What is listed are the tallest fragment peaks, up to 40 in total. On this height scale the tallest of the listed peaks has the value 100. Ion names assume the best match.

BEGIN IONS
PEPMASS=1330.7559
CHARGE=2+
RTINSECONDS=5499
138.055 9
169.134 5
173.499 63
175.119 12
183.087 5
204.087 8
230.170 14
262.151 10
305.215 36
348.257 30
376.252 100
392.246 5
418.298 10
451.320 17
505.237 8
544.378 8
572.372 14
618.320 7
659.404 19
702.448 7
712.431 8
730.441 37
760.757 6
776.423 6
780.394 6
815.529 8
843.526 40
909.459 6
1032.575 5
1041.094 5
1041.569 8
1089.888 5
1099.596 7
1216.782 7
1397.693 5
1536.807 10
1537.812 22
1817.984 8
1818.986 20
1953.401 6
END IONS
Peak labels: 175.119 is y1, 262.151 is y2, 505.237 is y5, 618.320 is y6, 1041.569 is y11, 1536.807 is y16, 1817.984 is y19, 376.252 is b1, 572.372 is b3, 659.404 is b4, 730.441 is b5, 843.526 is b6, 712.431 is b5-H2O, 348.257 is a1, 544.378 is a3, 702.448 is a5, 815.529 is a6, 305.215 is intact tag
Matches:
- [TMTpro]-APVSALPLAPNNLGGGPIVLGGESR: strong
Monoisotopic mass: 2659.4982 Da
Share of listed intensity explained: 60%
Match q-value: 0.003
Protein's organism: Rattus norvegicus
Order taken from the database: P2-V3, P7-A9, P10-G14, G15-V19, G21-E23

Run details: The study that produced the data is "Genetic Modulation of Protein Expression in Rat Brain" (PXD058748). Sample: Rattus norvegicus. Conditions of this sample: material: whole brain. Proteolysis was carried out with trypsin. How were the spectra acquired? On Orbitrap Fusion, using HCD.